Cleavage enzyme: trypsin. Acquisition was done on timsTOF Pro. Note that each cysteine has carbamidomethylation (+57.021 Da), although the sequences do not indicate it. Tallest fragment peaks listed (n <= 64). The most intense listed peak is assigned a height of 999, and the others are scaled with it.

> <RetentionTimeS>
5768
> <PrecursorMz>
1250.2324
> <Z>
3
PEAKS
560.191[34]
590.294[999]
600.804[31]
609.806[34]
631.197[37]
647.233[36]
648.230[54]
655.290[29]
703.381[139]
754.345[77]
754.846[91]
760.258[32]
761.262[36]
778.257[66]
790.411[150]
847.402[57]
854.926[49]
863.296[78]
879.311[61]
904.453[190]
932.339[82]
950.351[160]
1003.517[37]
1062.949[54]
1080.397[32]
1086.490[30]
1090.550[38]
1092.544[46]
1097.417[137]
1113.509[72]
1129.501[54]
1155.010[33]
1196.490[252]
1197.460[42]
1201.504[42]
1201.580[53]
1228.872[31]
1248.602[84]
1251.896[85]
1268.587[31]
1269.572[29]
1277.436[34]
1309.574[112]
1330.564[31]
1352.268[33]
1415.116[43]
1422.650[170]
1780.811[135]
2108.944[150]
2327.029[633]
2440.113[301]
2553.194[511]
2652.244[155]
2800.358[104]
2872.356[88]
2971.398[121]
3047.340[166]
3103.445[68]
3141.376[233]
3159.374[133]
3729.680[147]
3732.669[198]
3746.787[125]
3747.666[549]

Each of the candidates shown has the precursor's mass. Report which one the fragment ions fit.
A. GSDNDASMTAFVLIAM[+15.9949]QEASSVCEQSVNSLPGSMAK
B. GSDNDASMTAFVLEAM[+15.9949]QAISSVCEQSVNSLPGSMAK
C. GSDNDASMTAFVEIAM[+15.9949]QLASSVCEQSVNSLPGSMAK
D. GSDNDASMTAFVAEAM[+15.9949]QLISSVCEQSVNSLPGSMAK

GSDNDASMTAFVLIAM[+15.9949]QEASSVCEQSVNSLPGSMAK, labeled A.

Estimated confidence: near certain
Assignments: y6 = 590.294; y7 = 703.381; y8 = 790.411; y9 = 904.453; y10 = 1003.517; y11 = 1090.550; y12²⁺ = 609.806; y14²⁺ = 754.345; y16²⁺ = 847.402; y17 = 1780.811; y20 = 2108.944; y22 = 2327.029; y23 = 2440.113; y24 = 2553.194; y25 = 2652.244; y28 = 2971.398; b6 = 560.191; b7 = 647.233; b8 = 778.257; b9 = 879.311; b10 = 950.351; b11 = 1097.417; b12 = 1196.490; b13 = 1309.574; b14 = 1422.650; b30 = 3159.374; y12-NH3 = 1201.580; y12-H2O²⁺ = 600.804; y22-H2O²⁺ = 1155.010; y24-NH3²⁺ = 1268.587; b8-H2O = 760.258; b10-H2O = 932.339; b11-NH3 = 1080.397; b30-H2O = 3141.376; y14²⁺ 13C = 754.846